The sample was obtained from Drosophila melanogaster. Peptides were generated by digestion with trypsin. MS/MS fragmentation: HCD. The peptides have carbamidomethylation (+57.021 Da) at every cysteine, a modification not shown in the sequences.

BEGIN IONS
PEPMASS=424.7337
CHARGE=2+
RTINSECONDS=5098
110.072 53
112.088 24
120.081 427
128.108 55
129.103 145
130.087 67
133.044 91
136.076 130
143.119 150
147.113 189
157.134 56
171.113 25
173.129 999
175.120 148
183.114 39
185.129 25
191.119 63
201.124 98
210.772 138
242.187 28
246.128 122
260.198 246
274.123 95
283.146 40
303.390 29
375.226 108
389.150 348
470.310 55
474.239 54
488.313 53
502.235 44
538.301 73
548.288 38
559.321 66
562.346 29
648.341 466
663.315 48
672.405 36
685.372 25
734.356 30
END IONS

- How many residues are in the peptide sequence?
  7 residues in total.

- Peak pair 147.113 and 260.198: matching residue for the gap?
  They sit 113.085 apart, and that matches leucine or isoleucine (L/I) (residue mass 113.084).

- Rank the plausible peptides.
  {"SICIDIK": "99%"}

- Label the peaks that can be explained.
  m/z 129.10: y1-H2O+
m/z 130.09: y1-NH3+
m/z 133.04: imm. C(cam)
m/z 147.11: y1+
m/z 173.13: a2+
m/z 183.11: b2-H2O+
m/z 201.12: b2+
m/z 242.19: y2-H2O+
m/z 246.13: internal IC-CO
m/z 260.20: y2+
m/z 274.12: internal IC
m/z 375.23: y3+
m/z 389.15: internal CID
m/z 474.24: b4+
m/z 488.31: y4+
m/z 502.24: internal ICID
m/z 648.34: y5+

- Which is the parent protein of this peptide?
  LP04613p (Dmel\CG10877, Q9VDL4), residues 115 to 121.